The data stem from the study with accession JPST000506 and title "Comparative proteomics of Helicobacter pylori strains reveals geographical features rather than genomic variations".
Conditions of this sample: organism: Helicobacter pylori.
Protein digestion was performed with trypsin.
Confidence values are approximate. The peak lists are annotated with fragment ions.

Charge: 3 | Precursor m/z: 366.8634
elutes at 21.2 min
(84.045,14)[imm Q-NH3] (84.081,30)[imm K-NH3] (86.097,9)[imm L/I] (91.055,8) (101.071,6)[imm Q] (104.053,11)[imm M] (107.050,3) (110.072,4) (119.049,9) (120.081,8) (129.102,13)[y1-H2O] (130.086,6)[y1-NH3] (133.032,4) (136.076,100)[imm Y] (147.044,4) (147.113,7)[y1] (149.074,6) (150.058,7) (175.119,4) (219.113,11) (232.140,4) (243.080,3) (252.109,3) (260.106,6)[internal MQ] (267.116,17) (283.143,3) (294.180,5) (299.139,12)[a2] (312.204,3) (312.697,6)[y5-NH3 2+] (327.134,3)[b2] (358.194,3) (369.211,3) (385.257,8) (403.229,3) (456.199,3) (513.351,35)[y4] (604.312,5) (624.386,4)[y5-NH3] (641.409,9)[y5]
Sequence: YYMQPLRK (confidence 99%)
Calculated mass: 1097.5692 Da
Explained intensity: 68%
Cleavages seen: 4 of 7
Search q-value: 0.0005
Protein match: Probable L-asparaginase (ansA, O25424)
Measured neutral mass: 1097.568 Da
Residues the ladder does not order: P5-R7